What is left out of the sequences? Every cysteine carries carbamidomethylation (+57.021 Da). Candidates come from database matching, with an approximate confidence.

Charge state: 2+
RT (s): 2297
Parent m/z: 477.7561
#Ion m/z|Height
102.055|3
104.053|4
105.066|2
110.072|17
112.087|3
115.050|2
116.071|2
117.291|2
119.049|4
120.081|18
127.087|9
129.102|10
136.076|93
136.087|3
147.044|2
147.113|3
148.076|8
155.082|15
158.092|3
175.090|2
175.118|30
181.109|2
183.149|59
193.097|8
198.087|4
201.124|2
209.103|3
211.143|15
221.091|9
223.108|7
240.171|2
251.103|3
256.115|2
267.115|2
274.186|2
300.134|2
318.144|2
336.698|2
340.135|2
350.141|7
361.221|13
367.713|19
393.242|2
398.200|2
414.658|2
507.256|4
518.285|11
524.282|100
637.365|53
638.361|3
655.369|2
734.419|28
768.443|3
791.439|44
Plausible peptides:
- YGPIYSVR	99%
Modified residues: none
Elemental formula: C45H67N11O12
Precursor error: +0.6 ppm
Matched intensity: 79%
Bonds covered: 7 of 7
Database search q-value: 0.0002
Taxon: Homo sapiens
Explained peaks:
- 175.118: y1
- 274.186: y2
- 361.221: y3
- 524.282: y4
- 637.365: y5
- 734.419: y6
- 367.713: y6^2
- 791.439: y7
- 221.091: b2
- 318.144: b3
- 158.092: y1-NH3
- 507.256: y4-NH3
- 300.134: b3-H2O
- 193.097: a2
- 127.087: internal GP-CO
- 155.082: internal GP
- 183.149: internal PI-CO
- 211.143: internal PI
- 223.108: internal YS-CO
- 251.103: internal YS
- 112.087: immonium R-NH3
- 136.076: immonium Y

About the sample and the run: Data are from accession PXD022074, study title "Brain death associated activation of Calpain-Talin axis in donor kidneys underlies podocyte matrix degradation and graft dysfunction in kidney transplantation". The sample was obtained from Homo sapiens. Recorded for this sample: run type: fraction series; material: kidney cortex biopsy, pooled; fraction: gel slice 13. Protein digestion was performed with trypsin. Instrument of acquisition: Q Exactive HF.